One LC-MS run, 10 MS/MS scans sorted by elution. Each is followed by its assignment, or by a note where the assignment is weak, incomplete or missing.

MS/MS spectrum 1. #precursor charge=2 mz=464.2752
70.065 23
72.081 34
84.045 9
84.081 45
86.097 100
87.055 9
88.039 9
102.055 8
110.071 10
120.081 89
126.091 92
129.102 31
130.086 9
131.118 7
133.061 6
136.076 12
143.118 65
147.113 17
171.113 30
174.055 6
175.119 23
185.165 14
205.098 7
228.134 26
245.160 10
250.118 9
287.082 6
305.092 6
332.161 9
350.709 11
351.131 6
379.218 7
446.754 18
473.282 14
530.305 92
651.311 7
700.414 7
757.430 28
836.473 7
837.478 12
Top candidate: VGAAVGGAGLR
Probability: 25%
Other contenders: VAGAVGGAGLR - 25%; other - 50%
These differ by one swap of neighbours.
Explained peaks (top candidate): 86.097 (imm. L/I), 530.305 (y6), 72.081 (imm. V), 129.102 (a2), 228.134 (b3), 175.119 (y1), 473.282 (y5), 350.709 (y8^2+), 700.414 (y8)

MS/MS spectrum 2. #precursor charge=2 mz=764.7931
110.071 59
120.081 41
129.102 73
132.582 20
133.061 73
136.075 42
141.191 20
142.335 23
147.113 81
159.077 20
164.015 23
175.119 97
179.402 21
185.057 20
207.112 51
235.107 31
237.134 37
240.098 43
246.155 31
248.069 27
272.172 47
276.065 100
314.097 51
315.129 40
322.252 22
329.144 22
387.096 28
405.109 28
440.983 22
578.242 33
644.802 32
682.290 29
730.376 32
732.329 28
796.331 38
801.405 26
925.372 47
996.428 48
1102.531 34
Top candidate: DC[Carbamidomethyl]EQAENW[Dioxidation]M[Oxidation]AAR
Probability: 85%
Other contenders: other - 15%
Modifications: carbamidomethylation on C2, dioxidation on W8 and oxidation on M9; From protein: Spectrin alpha chain, non-erythrocytic 1 (Sptan1, P16546); Order not fixed by the main ion series: D1-C2, W8-A10
Explained peaks: 276.065 (b2), 175.119 (y1), 996.428 (y8), 925.372 (y7), 315.129 (int. AEN), 796.331 (y6), 246.155 (y2), 682.290 (y5), 387.096 (b3-H2O), 405.109 (b3), 248.069 (a2), 329.144 (int. EQA)

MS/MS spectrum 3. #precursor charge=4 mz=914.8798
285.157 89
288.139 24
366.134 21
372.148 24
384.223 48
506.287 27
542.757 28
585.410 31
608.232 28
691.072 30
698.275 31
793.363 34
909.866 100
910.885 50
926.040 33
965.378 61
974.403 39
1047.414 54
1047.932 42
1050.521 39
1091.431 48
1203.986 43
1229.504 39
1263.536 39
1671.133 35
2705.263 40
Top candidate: AVNVSEESEWTENSFQ[Deamidated]GGQEDGGDDKETHGEC[Carbamidomethyl]K
Probability: 55%
Other contenders: other - 45%
Explained peaks: 909.866 (y17^2+), 285.157 (b3), 965.378 (y18-H2O^2+), 384.223 (b4), 1091.431 (y20^2+), 1203.986 (y22-H2O^2+), 1047.932 (y19^2+), 974.403 (y18^2+)

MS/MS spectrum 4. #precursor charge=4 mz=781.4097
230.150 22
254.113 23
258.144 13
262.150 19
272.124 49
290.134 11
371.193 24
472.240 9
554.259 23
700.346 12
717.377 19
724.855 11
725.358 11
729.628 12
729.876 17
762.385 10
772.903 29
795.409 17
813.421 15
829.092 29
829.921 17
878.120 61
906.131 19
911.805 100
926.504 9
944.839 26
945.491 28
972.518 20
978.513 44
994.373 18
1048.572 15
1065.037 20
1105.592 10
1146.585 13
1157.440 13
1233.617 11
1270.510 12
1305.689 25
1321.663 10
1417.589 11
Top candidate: STTVTFTVRPGTSQPITLQSRPPDYESR isolated at M+1
Probability: 90%
Modifications: none; From protein: SH3 and multiple ankyrin repeat domains protein 2 (Shank2, Q80Z38); Order not fixed by the main ion series: S1-T2, P10-Q14, P15-I16, T17-D24, Y25-E26, S27-R28
Explained peaks: 911.805 (y24^3+), 878.120 (y23^3+), 272.124 (b3-H2O), 978.513 (y26^3+), 829.092 (y22^3+), 772.903 (y13-NH3^2+), 944.839 (y25^3+), 371.193 (b4-H2O), 554.259 (y4), 1065.037 (y19^2+), 262.150 (y2), 829.921 (y14^2+), 795.409 (y21^3+), 290.134 (b3), 725.358 (y12^2+ isotope), 724.855 (y12^2+), 762.385 (y20^3+), 472.240 (b5-H2O)

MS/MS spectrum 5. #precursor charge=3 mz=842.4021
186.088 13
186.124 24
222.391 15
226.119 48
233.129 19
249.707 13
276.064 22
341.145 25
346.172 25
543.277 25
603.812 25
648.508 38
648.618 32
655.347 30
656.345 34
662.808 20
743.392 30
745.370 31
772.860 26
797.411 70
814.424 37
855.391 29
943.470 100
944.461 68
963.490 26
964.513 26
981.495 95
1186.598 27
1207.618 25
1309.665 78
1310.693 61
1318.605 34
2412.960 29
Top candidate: LPTPQPYPSPQDC[Carbamidomethyl]VEATVC[Carbamidomethyl]HVK isolated at M+2
Probability: 60%
Other contenders: LPTPQPYPSPQ[Deamidated]DC[Carbamidomethyl]VEATVC[Carbamidomethyl]HVK isolated at M+1 - 20%; LPTPQ[Deamidated]PYPSPQDC[Carbamidomethyl]VEATVC[Carbamidomethyl]HVK isolated at M+1 - 10%
The 1 Da shift has two readings: isotope or deamidation.
From protein: Apoptosis-inducing factor 3 (Aifm3, Q3TY86)
Explained peaks (top candidate): 943.470 (y8), 981.495 (b9), 797.411 (b7), 814.424 (y7), 743.392 (y6), 855.391 (y15-NH3^2+), 963.490 (b9-H2O), 341.145 (int. PQD), 543.277 (y4)

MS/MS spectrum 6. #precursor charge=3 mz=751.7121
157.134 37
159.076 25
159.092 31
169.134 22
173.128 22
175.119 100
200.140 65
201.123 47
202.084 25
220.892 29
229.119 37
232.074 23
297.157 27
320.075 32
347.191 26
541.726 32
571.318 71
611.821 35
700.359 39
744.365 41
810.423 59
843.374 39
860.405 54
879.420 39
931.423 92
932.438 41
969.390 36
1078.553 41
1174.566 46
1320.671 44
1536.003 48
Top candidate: LSDVAHGVWIGSVAC[Carbamidomethyl]EPLADR isolated at M+1
Probability: 90%
Modifications: carbamidomethylation on C15; From protein: Plexin-D1 (Plxnd1, Q3UH93); Order not fixed by the main ion series: L1-S2, D3-I10, G11-S12, P17-D20
Explained peaks: 175.119 (y1), 931.423 (y8), 571.318 (y5), 860.405 (y7), 201.123 (b2), 1174.566 (y11), 1078.553 (b10), 843.374 (y7-NH3), 700.359 (y6), 611.821 (b12^2+), 159.092 (imm. W), 232.074 (int. AC[Carbamidomethyl]), 173.128 (a2)

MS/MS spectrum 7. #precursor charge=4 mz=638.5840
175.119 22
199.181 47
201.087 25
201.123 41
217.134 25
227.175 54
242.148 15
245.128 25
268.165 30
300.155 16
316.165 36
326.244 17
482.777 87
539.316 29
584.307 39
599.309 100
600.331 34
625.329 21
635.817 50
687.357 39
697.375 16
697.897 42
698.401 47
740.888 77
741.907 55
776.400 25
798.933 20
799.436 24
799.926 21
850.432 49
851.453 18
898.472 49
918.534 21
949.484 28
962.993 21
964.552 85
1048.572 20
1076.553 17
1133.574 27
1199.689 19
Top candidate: GSADALLGAPFAPLHGGGSLHYSLSR
Probability: 90%
Modifications: none; From protein: Neurofilament heavy polypeptide (Nefh, P19246); Specificity: one end was not made by the enzyme; Order not fixed by the main ion series: G1-A9, P10-F11, P13-L14, G17-H21, Y22-S25
Explained peaks: 599.309 (y17^3+), 740.888 (y14^2+), 635.817 (y12^2+), 898.472 (y17^2+), 316.165 (int. APF), 1133.574 (y11), 776.400 (y15^2+), 245.128 (y2-NH3), 175.119 (y1), 625.329 (y5), 1076.553 (y10), 300.155 (int. DAL), 242.148 (int. LGA)

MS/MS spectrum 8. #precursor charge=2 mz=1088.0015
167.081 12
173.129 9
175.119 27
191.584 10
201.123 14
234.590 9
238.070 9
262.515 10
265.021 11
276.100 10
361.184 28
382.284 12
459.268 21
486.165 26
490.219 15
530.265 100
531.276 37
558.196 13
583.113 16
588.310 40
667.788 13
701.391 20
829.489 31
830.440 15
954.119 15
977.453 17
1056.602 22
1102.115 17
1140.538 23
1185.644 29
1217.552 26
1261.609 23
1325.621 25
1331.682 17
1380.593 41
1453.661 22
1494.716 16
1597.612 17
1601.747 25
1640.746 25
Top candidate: SLEGFFIYEEEGSGVPGSNR isolated at M+1
Probability: 80%
Other contenders: other - 20%
Explained peaks: 530.265 (y5), 1380.593 (y13), 175.119 (y1), 1640.746 (y15), 201.123 (b2), 173.129 (a2)

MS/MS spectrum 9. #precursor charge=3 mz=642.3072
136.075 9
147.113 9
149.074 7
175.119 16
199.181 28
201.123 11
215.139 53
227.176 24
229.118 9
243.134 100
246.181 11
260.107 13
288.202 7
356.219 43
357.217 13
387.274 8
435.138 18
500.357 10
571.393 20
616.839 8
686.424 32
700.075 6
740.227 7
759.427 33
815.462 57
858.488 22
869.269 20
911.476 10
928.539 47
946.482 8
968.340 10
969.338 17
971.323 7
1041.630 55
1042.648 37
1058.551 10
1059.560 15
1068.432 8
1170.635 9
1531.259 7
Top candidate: MQINAEEVVVGDLVEVK and an iron(III) ion in place of three protons (+52.911 Da), position not fixed by the fragments
Probability: 90%
From protein: Sodium/potassium-transporting ATPase subunit alpha-2 (Atp1a2, Q6PIE5)
Explained peaks: 759.427 (y7), 858.488 (y8), 869.269 (b7), 357.217 (y3-H2O), 260.107 (b2), 246.181 (y2), 968.340 (b8), 147.113 (y1), 740.227 (b6)

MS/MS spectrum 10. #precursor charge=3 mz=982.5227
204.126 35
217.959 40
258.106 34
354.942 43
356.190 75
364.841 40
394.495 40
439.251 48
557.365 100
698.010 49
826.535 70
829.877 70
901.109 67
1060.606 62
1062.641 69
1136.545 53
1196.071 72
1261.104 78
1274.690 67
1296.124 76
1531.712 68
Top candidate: ALGNIC[Carbamidomethyl]YDSHSLQAQLISM[Oxidation]GVIPTLVK isolated at M+1
Probability: 60%
Other contenders: other - 40%
Explained peaks: 557.365 (y5), 356.190 (b4), 826.535 (y8), 829.877 (b15^2+), 1060.606 (y10)

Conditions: The sample originates from Mus musculus. Whole mouse brain lysed in SDC, reduced/alkylated, trypsin digested, HLB-SPE cleanup; Easy-nLC 1000 with 7 cm C18-AQ column, 12 or 120 min gradients, Q Exactive positive mode, top-15 DDA HCD. Sample conditions: material: brain tryptic digest; dose: 100 ng peptide injected. enzyme=trypsin. The measurements used Q Exactive as the mass spectrometer and HCD for fragmentation.